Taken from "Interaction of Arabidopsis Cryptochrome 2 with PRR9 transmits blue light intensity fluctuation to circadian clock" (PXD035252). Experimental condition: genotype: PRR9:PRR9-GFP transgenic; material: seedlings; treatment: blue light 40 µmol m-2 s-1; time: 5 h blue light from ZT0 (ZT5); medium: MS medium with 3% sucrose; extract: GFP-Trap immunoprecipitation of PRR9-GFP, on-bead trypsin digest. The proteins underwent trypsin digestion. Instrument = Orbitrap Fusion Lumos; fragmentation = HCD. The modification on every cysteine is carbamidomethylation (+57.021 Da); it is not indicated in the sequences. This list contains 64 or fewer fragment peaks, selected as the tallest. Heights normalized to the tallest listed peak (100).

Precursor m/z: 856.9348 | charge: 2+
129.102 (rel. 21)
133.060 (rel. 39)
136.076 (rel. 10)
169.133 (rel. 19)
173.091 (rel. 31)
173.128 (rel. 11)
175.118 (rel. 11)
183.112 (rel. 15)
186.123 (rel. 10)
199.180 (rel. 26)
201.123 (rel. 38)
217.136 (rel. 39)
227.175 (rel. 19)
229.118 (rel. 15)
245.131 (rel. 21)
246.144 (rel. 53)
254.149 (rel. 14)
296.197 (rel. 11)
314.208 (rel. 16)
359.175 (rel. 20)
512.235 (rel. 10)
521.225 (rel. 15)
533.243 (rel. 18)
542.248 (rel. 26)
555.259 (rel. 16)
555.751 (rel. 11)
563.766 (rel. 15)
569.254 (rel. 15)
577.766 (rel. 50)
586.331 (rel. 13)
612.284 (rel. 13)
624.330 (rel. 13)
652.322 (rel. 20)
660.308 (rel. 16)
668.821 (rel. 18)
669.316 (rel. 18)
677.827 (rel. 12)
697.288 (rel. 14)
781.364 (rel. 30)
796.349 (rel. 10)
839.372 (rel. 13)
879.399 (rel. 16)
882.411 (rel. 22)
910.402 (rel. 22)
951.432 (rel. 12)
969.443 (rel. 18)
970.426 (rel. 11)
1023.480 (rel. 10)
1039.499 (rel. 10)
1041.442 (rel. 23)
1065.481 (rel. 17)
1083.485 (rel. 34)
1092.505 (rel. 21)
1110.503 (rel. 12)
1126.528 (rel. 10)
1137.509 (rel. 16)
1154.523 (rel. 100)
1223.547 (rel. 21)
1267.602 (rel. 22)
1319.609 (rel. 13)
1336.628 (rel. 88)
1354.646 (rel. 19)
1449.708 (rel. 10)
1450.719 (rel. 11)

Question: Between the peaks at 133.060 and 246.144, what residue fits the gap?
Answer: gap=113.084; residue=leucine or isoleucine (L/I); residue mass=113.084

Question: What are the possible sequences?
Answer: IMNVGHETSNALSLIN
Probability correct: 99%

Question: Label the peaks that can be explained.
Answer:
y1: 133.060
y2: 246.144
b2: 245.131
b3: 359.175
b6: 652.322
b7: 781.364
b8: 882.411
b9: 969.443
b10: 1083.485
b10(2+): 542.248
b11: 1154.523
b11(2+): 577.766
b12: 1267.602
b13: 1354.646
b13(2+): 677.827
y2-NH3: 229.118
b9-H2O: 951.432
b10-H2O: 1065.481
b10-H2O(2+): 533.243
b11-NH3(2+): 569.254
b13-H2O: 1336.628
b13-H2O(2+): 668.821
b13-NH3(2+): 669.316
b14-H2O: 1449.708
a2: 217.136
a6: 624.330
a11: 1126.528
int LS-CO: 173.128
int LS-H2O: 183.112
int LI-CO: 199.180
int LS: 201.123
int LI: 227.175
int LSL-H2O: 296.197
int LSL: 314.208
b14-H2O M+1: 1450.719

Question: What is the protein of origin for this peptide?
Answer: Ripening-related protein-like (Q8L8T0), residues 181 to 196; number of other genes with the same peptide: 2.

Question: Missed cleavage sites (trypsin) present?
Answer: Missed cleavages: none.